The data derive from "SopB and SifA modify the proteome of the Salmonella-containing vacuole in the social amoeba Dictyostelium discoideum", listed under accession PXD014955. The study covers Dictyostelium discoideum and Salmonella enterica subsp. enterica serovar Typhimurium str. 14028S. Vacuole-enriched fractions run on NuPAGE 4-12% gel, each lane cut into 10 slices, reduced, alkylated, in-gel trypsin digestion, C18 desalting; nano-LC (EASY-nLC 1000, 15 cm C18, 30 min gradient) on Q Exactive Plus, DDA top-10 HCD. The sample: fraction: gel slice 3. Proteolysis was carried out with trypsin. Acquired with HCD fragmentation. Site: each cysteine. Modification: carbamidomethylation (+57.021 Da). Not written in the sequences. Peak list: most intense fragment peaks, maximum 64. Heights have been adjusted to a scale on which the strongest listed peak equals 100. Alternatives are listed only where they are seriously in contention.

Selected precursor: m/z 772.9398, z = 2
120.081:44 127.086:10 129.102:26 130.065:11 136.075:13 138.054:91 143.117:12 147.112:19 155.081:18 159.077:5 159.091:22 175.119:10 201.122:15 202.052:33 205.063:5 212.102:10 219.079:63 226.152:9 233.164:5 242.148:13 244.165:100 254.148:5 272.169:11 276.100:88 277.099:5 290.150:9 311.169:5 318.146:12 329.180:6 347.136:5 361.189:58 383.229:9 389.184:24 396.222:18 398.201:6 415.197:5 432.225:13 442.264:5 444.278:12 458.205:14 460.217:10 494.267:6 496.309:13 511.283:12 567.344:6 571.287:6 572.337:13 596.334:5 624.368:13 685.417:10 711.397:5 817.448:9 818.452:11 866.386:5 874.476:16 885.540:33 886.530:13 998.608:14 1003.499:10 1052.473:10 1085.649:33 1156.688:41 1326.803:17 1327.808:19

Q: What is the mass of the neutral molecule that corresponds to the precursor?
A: The value is 1543.865 Da, the product of (m/z − 1.00728) and 2.

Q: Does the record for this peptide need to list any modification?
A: Yes. Modification entry: oxidation on M2.

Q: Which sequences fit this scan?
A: AM(+15.99)GLASLLSLQSIPK - confident, 99%

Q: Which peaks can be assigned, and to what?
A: 129.102 is y_1-H2O, 147.112 is y_1, 155.081 is b_2-CH4SO, 159.077 is internal AS, 201.122 is internal SL, 205.063 is internal M(+15.99)G, 212.102 is b_3-CH4SO, 219.079 is b_2, 226.152 is y_2-H2O, 242.148 is internal LQ, 244.165 is y_2, 276.100 is b_3, 311.169 is internal SLQ-H2O, 318.146 is internal M(+15.99)GL, 329.180 is internal SLQ, 361.189 is a_4, 389.184 is b_4, 396.222 is b_5-CH4SO, 432.225 is a_5, 442.264 is internal LSLQ, 444.278 is y_4, 460.217 is b_5, 572.337 is y_5, 596.334 is b_7-CH4SO, 685.417 is y_6, 885.540 is y_8, 998.608 is y_9, 1085.649 is y_10, 1156.688 is y_11, 1326.803 is y_13, 1327.808 is y_13 M+1

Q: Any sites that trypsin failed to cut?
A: No.